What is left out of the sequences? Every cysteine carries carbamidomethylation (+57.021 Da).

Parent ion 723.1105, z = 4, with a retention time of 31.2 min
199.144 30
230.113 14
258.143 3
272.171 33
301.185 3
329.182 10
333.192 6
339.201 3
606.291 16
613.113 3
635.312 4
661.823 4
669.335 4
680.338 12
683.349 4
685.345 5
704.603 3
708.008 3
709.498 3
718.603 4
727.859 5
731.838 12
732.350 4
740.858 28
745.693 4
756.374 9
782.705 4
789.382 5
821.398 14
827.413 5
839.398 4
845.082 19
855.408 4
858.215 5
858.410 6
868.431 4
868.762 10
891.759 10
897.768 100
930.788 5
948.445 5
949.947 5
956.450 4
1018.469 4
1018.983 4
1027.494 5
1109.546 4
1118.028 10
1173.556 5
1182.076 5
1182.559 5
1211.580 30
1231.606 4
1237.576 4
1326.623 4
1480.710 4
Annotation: 333.19 (y2 +WK), 685.35 (y5 +NTH), 756.37 (y6 +A), 827.41 (y7 +A), 956.45 (y8 +E), 1027.49 (y9 +A), 1211.58 (y11 +PS), 606.29 (y11^2), 1326.62 (y12 +D), 727.86 (y13^2 +K), 949.95 (y16^2 +SK(+114.04)D), 1018.47 (y17^2 +H), 1118.03 (y19^2 +AQ), 745.69 (y19^3), 1182.08 (y20^2 +Q), 1231.61 (y21^2 +V), 821.40 (y21^3), 845.08 (y22^3 +A), 868.76 (y23^3 +A), 897.77 (y24^3 +S), 930.79 (y25^3 +V), 199.14 (b2 +VV), 1173.56 (y20-17^2), 339.20 (b4-18), 718.60 (p-18^4), 230.11 (internal SAA), 258.14 (internal VSA), 329.18 (internal VSAA)
Leading candidate: VVSAAVQAQHSK(+114.04)DKDPSAEAANTHWK [85%] / VVSAAVQAQHSKDK(+114.04)DPSAEAANTHWK [10%]
Positional isomers that this scan does not fully resolve.
Mods: a diglycine remnant of ubiquitin on K12
Formula: C123H193N39O42
Mass error: -1.3 ppm
Share of listed intensity explained: 65%
Bond coverage: 18 of 25
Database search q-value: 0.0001
Species: Mus musculus

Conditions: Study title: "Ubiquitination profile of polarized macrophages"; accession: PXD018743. Sample species: Mus musculus. Sample conditions: material: macrophages; treatment: vehicle (PBS); extract: K-ε-GG ubiquitin remnant peptide enrichment. Digestion protease: trypsin. These are HCD spectra acquired on Q Exactive.